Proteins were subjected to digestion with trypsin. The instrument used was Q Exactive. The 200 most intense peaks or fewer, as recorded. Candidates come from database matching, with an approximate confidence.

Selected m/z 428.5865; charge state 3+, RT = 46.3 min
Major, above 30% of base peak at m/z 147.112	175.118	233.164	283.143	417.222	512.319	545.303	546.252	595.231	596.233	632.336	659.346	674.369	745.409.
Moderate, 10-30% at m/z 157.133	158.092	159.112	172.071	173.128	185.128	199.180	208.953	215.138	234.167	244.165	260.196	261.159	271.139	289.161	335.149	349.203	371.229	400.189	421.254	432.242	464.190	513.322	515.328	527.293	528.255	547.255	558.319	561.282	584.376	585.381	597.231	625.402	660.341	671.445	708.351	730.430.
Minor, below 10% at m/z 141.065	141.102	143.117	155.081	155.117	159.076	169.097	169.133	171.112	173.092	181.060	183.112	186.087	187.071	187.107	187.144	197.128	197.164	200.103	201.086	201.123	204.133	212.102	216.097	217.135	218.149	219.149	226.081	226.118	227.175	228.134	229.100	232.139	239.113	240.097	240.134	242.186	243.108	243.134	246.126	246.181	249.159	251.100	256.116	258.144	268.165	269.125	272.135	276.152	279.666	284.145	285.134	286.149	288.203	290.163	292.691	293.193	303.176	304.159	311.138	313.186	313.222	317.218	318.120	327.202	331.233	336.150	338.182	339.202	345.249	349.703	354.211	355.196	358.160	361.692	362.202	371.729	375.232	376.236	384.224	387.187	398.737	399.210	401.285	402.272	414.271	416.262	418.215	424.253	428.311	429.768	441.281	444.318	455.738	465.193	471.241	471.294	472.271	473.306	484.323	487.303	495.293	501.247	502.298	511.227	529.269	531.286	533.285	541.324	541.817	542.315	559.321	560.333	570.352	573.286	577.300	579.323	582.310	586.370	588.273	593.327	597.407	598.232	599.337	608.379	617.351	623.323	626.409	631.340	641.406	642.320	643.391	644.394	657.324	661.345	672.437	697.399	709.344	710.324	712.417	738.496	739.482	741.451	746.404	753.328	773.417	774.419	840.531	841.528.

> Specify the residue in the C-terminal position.
Arginine [R].

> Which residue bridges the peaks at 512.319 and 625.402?
The gap equals 113.083 and corresponds to leucine or isoleucine (L/I), which has a residue mass of 113.084.

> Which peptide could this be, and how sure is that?
KLAQALLEQGGR
P(correct): 0.99
Other candidates: n/a

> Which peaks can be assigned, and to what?
158.092	y1-NH3+
175.118	y1+
232.139	y2+
242.186	b2+
243.108	int QGG
271.139	int AQA
272.135	y3-NH3+
289.161	y3+
290.163	y3+ isotope
313.186	int LAQ
313.222	b3+
384.224	int LAQA
399.210	y4-H2O+
400.189	y4-NH3+
417.222	y4+
424.253	b4-NH3+
441.281	b4+
484.323	a5+
495.293	b5-NH3+
512.319	b5+
513.322	b5+ isotope
528.255	y5-H2O+
597.407	a6+
608.379	b6-NH3+
625.402	b6+
626.409	b6+ isotope
642.320	y6-NH3+
659.346	y6+

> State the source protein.
Ankyrin repeat and LEM domain-containing protein 2 (ANKLE2, Q86XL3), residues 105 to 116.

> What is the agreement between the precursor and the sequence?
theoretical_mz=428.5859; error=+1.5 ppm.

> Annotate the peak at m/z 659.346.
The ion y6+ gives the peak at m/z 659.346; it corresponds to the last 6 residues (LEQGGR), charge 1+.